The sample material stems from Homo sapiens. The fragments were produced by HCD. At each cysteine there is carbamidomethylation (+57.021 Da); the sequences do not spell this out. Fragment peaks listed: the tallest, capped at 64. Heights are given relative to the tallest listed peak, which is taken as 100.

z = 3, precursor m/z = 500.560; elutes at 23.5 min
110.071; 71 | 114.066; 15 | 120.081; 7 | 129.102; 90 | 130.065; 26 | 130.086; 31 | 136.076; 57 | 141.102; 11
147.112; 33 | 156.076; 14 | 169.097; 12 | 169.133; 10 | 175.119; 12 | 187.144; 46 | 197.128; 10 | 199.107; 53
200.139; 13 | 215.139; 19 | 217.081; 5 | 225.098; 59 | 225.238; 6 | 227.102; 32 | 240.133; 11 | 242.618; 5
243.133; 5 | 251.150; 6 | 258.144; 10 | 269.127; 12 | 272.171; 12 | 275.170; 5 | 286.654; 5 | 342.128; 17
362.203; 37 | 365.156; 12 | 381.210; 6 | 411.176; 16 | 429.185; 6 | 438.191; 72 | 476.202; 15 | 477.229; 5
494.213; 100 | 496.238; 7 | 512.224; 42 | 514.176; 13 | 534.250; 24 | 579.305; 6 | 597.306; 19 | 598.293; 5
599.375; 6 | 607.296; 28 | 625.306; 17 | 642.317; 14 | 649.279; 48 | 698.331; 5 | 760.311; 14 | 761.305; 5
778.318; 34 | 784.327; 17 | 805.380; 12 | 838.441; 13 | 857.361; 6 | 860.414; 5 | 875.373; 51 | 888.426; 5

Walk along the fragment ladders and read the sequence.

Precursor m/z 500.560 at 3+ works out to 1498.658 Da neutral mass.

The y series goes from the C-terminus, and its starting value is water plus a proton (19.018):
y1 147.112: +128.094 = K
y2 275.170: +128.058 = Q
y3 362.203: +87.033 = S
y4 477.229: +115.026 = possibly D
y5 534.250: +57.021 = G
y6 649.279: +115.029 = D
y7 778.318: +129.039 = E
y8 875.373: +97.055 = P
Final y -> MH+: 624.29 = an unresolved gap

The b series goes from the N-terminus, and its starting value is a proton (1.007):
b2 225.098: +224.091 = a gap that fits H + S (order open)
b3 411.176: +186.078 = W
b4 512.224: +101.048 = T
b5 625.306: +113.082 = L/I

Result: (224.091 Da)WTLPEDG(115.026 Da)SQK, incomplete where a mass is shown. L stands for leucine or isoleucine, which have the same mass.

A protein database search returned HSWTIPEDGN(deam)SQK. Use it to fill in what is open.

HS accounts for the 224.091 gap (calc. 224.091).
N(deam) accounts for the 115.026 gap (calc. 115.027).
Total: 1498.669 Da calculated, 1498.658 Da from the precursor.

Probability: 90%
Assignments: 494.21 = b4-H2O; 129.10 = y1-H2O; 438.19 = y8++; 110.07 = H immonium; 225.10 = b2; 199.11 = int(PE-CO); 875.37 = y8; 649.28 = y6; 187.14 = int(TI-CO); 512.22 = b4; 362.20 = y3; 778.32 = y7; 147.11 = y1; 227.10 = int(PE); 130.09 = y1-NH3; 607.30 = b5-H2O; 534.25 = y5; 215.14 = int(TI); 625.31 = b5; 342.13 = int(PED); 411.18 = b3; 760.31 = y7-H2O; 514.18 = int(PEDGN(deam)); 258.14 = y2-NH3; 197.13 = int(TI-H2O); 857.36 = y8-H2O; 429.19 = y8-H2O++; 275.17 = y2; 477.23 = y4